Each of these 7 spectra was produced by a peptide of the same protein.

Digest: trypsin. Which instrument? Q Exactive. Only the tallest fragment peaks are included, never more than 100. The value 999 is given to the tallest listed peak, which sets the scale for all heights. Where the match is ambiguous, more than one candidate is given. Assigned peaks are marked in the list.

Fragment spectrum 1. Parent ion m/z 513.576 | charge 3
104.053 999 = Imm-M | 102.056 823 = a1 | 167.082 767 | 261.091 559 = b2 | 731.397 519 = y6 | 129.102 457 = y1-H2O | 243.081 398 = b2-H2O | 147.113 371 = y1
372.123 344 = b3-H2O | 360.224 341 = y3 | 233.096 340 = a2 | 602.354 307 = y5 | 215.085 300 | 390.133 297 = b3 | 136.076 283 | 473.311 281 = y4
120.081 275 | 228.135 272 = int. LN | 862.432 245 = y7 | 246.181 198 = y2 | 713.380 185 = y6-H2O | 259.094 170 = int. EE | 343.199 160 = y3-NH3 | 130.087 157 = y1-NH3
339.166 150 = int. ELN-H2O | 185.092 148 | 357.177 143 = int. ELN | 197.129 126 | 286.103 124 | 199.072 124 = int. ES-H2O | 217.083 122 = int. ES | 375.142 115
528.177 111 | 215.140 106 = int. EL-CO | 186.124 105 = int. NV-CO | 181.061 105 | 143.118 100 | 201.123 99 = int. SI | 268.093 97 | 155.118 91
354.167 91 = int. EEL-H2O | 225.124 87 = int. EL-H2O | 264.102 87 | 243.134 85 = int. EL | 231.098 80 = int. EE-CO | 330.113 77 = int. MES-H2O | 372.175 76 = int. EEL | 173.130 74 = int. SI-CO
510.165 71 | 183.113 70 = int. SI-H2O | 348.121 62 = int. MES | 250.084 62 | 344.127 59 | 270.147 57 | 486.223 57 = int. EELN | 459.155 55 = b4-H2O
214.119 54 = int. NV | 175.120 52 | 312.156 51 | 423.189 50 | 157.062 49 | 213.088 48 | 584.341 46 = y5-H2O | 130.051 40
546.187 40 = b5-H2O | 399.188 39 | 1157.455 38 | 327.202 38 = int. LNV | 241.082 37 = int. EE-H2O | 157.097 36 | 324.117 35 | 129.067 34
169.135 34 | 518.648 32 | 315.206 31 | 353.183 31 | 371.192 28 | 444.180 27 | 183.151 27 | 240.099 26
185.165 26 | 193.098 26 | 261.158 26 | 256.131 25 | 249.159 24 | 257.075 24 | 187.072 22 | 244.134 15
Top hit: EMESSIMEELNVK, 0.99

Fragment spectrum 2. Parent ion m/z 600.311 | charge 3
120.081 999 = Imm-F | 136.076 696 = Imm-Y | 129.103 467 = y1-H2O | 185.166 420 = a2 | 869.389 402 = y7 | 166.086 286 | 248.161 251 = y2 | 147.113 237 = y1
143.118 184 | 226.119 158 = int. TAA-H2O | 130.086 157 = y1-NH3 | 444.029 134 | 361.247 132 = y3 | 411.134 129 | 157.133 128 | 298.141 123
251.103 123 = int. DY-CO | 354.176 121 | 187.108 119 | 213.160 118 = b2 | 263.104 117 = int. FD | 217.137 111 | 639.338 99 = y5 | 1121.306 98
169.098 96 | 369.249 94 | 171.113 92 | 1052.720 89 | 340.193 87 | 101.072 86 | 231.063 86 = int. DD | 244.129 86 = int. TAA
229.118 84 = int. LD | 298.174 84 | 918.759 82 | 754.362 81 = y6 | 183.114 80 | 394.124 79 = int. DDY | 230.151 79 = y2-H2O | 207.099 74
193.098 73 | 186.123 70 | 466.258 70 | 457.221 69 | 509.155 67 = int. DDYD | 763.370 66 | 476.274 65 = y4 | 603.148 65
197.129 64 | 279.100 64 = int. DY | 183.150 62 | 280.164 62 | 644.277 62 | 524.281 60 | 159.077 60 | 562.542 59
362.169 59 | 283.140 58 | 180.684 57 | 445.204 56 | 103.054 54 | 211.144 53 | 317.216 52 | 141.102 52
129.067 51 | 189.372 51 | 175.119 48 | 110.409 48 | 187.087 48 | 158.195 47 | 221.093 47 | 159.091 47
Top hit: LVFDVTAALDDYDLTK, 0.99

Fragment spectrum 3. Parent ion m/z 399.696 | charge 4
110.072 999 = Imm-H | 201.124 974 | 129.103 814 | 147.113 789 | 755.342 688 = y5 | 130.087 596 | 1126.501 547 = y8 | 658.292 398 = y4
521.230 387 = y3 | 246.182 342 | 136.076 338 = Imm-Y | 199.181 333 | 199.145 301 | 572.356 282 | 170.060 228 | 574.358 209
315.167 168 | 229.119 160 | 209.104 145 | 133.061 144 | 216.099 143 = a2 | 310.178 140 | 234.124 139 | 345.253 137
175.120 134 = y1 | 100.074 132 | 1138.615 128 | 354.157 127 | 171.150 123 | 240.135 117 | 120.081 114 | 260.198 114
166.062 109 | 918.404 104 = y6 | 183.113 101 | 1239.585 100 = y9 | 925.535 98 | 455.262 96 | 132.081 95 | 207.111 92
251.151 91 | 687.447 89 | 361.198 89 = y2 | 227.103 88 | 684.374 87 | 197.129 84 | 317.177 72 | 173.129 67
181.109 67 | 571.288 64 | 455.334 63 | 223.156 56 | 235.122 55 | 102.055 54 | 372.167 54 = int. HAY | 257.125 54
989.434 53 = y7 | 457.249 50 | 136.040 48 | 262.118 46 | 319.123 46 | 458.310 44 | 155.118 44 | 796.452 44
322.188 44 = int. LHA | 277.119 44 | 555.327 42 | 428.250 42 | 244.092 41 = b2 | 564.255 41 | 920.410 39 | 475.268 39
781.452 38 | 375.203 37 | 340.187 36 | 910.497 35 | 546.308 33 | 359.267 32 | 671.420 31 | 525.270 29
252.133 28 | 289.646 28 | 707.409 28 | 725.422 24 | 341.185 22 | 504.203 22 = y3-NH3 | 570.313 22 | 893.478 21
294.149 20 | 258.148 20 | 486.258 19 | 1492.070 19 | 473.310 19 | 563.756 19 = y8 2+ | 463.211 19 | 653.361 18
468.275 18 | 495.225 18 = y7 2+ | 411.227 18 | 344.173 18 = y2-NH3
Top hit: DQILHAYPHC[Carbamidomethyl]WR, 0.99

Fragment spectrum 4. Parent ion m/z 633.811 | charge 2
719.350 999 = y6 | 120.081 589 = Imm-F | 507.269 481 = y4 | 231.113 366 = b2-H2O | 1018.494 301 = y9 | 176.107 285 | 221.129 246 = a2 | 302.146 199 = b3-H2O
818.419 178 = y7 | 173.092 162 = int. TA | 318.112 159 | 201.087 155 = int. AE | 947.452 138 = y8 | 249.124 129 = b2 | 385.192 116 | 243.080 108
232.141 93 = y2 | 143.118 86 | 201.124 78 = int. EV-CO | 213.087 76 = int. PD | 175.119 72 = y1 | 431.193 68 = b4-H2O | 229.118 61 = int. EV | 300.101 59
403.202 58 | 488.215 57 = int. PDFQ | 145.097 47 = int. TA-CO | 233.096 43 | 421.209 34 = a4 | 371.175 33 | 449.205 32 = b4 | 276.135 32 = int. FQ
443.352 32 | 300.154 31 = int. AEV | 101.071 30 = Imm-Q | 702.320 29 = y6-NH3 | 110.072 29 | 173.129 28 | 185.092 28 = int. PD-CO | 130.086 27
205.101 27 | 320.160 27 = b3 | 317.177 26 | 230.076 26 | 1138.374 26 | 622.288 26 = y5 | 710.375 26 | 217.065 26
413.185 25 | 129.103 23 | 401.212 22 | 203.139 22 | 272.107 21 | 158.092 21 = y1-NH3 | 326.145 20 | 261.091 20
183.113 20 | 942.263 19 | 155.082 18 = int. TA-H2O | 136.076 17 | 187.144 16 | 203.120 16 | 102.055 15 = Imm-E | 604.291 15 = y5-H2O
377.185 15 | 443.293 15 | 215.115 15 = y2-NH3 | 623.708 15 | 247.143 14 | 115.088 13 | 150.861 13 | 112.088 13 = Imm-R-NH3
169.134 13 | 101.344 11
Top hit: FTAEVPDFQGR, 0.99

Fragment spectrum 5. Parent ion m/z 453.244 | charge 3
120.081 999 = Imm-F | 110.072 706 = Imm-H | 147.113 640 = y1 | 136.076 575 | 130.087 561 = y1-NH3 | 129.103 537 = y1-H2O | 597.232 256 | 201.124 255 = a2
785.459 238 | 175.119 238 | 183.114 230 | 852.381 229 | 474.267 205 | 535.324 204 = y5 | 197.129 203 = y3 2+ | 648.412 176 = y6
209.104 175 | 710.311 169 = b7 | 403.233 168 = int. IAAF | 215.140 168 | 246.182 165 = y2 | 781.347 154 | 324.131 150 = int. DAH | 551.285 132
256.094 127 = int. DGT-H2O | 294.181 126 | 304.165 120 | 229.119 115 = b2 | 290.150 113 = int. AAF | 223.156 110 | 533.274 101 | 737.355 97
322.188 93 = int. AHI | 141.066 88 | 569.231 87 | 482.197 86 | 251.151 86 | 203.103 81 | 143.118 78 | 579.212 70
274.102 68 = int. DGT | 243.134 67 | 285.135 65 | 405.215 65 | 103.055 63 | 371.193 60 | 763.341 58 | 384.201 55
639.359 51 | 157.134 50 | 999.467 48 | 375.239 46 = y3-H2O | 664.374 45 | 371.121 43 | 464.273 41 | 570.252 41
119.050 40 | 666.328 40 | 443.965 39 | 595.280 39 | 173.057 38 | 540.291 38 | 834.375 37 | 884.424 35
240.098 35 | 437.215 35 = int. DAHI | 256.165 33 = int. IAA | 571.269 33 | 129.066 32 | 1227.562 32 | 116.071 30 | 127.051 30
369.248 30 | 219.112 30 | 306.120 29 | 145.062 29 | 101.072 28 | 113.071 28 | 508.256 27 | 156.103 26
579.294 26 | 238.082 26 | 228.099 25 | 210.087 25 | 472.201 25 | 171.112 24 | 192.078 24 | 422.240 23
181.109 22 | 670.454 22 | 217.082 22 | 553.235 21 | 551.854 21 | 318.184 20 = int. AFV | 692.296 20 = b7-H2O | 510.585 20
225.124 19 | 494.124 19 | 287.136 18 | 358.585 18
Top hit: LDGTDAHIAAFVK, 0.99

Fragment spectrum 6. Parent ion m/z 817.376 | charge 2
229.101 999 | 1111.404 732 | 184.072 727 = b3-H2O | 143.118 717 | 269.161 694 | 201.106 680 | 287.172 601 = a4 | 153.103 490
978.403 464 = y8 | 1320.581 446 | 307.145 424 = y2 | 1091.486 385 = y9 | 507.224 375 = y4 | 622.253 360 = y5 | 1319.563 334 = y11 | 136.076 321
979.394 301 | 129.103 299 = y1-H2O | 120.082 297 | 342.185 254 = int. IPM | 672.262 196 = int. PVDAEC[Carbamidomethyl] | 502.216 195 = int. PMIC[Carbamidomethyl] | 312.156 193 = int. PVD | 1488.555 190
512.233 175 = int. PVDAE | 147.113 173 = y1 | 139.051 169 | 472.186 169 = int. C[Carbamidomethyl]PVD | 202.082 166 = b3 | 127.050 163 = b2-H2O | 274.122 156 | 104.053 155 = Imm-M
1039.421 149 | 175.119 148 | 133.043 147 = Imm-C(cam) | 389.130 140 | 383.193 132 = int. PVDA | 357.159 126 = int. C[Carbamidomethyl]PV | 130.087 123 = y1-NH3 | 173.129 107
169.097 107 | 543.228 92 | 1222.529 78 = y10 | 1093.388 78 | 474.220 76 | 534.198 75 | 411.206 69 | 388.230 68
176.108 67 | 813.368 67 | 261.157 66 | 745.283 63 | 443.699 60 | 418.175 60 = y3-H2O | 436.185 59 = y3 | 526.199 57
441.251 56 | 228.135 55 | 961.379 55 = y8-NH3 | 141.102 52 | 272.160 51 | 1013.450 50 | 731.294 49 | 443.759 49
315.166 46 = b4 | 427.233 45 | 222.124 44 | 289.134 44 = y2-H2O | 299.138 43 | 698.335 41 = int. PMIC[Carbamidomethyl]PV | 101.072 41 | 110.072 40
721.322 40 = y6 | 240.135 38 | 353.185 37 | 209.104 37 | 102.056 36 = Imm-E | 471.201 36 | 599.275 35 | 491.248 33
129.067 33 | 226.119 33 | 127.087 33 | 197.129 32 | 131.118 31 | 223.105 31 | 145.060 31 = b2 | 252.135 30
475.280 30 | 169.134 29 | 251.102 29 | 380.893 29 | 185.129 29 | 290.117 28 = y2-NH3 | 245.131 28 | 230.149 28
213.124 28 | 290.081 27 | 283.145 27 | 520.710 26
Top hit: GSGIPMIC[Carbamidomethyl]PVDAEC[Carbamidomethyl]K, 0.99

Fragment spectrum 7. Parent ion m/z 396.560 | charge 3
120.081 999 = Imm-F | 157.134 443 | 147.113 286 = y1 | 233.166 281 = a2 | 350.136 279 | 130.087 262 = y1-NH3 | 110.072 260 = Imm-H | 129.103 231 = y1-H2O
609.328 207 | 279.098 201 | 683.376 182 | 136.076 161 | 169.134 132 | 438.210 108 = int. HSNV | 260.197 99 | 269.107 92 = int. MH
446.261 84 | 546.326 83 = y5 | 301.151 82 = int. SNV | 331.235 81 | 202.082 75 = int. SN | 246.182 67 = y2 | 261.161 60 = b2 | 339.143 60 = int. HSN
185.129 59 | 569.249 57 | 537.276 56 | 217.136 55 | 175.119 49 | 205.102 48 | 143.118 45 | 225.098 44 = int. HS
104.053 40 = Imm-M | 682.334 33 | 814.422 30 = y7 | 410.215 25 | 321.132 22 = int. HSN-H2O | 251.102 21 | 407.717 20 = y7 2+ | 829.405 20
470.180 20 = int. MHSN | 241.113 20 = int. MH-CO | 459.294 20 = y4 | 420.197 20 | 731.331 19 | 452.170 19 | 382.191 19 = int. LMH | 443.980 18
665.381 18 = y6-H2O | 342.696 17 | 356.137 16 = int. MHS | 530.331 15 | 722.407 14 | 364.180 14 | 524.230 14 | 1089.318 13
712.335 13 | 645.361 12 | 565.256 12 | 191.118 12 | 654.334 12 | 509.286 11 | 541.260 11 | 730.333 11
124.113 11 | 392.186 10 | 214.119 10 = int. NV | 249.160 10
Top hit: LFLMHSNVVK, 0.99

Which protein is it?
Isoleucine--tRNA ligase (ileS, A0AA87NP28, Treponema medium).

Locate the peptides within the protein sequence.
GSGIPMICPVDAECK (378-392), FTAEVPDFQGR (393-403), DQILHAYPHCWR (426-437), LFLMHSNVVK (662-671), LDGTDAHIAAFVK (717-729), LVFDVTAALDDYDLTK (746-761), EMESSIMEELNVK (900-912).

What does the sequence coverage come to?
Of 1108 residues, they cover 90 (8%).